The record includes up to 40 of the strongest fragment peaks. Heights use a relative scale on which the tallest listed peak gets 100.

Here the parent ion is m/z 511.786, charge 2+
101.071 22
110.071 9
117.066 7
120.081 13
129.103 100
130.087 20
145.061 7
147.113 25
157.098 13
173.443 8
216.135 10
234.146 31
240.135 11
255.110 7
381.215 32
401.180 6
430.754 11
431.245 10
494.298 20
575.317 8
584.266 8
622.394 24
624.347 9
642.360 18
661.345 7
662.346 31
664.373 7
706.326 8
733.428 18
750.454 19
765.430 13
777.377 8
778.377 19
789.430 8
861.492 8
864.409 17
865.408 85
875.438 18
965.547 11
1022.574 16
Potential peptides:
#1 GSQQKIFSK (0.99)
Explained intensity: 62% | Cleavages seen: 8 of 8 | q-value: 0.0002 | Neutral mass: 1021.557 Da
Peak annotations: imm. Q 101.071; a2+ 117.066; imm. F 120.081; y1-H2O+ 129.103; y1-NH3+ 130.087; b2+ 145.061; y1+ 147.113; y2-H2O+ 216.135; y2+ 234.146; b3-H2O+ 255.110; y3+ 381.215; b4+ 401.180; y7-H2O++ 430.754; y7-NH3++ 431.245; y4+ 494.298; y5+ 622.394; b6-H2O+ 624.347; b6+ 642.360; y6-NH3+ 733.428; y6+ 750.454; b7+ 789.430; y7-NH3+ 861.492; y8+ 965.547; precursor+ 1022.574

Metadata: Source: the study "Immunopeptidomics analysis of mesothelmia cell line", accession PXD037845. The material is from Homo sapiens. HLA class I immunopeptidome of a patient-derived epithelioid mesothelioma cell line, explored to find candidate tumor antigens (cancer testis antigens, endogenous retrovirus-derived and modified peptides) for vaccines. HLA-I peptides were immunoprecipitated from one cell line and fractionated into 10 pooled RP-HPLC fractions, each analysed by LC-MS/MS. Which protease was used? None; the peptides were measured undigested. The spectra were recorded on Orbitrap Fusion.